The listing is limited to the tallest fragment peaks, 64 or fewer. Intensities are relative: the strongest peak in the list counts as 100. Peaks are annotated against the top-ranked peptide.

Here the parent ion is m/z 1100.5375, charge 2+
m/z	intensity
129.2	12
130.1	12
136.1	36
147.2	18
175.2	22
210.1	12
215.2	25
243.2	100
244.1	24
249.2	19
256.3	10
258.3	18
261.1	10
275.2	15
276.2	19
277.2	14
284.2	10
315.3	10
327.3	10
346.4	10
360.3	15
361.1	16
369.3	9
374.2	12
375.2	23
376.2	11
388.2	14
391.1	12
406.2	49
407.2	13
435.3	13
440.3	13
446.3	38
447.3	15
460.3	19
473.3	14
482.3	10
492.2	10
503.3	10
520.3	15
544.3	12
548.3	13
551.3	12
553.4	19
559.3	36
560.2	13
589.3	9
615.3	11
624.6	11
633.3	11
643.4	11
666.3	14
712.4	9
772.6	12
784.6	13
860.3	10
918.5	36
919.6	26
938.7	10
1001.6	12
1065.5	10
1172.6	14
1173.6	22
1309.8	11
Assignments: 147.2 y1 +K, 276.2 y2 +E, 375.2 y3 +V, 446.3 y4 +A, 559.3 y5 +L, 918.5 y8 +PYV, 1065.5 y9 +M[Oxidation], 784.6 y13++, 243.2 b2 +IE, 406.2 b3 +Y, 633.3 b6 +LGG, 129.2 y1-H2O, 130.1 y1-NH3, 388.2 b3-H2O, 615.3 b6-H2O, 215.2 a2, 548.3 a5, 136.1 imm(Y), 407.2 b3 isotope, 447.3 y4 isotope, 560.2 y5 isotope, 919.6 y8 isotope
ID: IEYLGGC[Carbamidomethyl]VNEM[Oxidation]PYVLAVEK
ID confidence: 0.99
Mods: carbamidomethylation on C7 and oxidation on M11; Elemental formula: C98H154N22O31S2; Theoretical neutral mass: 2199.0592 Da; Precursor error: +0.6 ppm; Explained intensity: 49%; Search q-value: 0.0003; Neutral mass: 2199.060 Da

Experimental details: Cleavage enzyme: trypsin. Measurements were performed with Orbitrap Fusion Lumos as the instrument. Expect fragment mass errors of up to 0.5 m/z.